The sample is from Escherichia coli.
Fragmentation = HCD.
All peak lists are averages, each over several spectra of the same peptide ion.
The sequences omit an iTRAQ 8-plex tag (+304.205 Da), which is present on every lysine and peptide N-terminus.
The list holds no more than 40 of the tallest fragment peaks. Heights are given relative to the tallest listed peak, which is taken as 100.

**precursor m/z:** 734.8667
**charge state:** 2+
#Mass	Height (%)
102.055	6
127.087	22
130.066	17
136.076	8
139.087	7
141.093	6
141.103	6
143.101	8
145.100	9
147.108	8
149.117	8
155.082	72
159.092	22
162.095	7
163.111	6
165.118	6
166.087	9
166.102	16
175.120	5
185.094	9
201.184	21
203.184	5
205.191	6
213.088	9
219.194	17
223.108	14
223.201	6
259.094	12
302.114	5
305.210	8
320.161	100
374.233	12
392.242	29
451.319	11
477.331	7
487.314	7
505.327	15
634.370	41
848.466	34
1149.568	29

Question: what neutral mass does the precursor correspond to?
Using (m/z − 1.00728) × 2, the mass is 1467.719 Da.

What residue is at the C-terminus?
Phenylalanine, symbol F.

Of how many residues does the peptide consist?
Its length is 10 residues.

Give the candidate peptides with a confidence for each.
SIEVDWDPGF
Confidence in the match: 99%

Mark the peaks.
{"102.055": "imm(E)", "127.087": "internal-PG-CO", "155.082": "internal-PG", "159.092": "imm(W)", "166.087": "y1", "185.094": "internal-DP-CO", "213.088": "internal-DP", "223.108": "y2", "302.114": "internal-DW", "305.210": "whole tag", "320.161": "y3", "392.242": "b1", "477.331": "a2", "487.314": "b2-H2O", "505.327": "b2", "634.370": "b3", "848.466": "b5", "1149.568": "b7"}

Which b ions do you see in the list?
b1, b2, b3, b5 and b7.

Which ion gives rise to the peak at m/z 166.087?
The m/z 166.087 peak is y1, meaning the last residue (F), charge 1+.

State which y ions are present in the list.
y1, y2 and y3.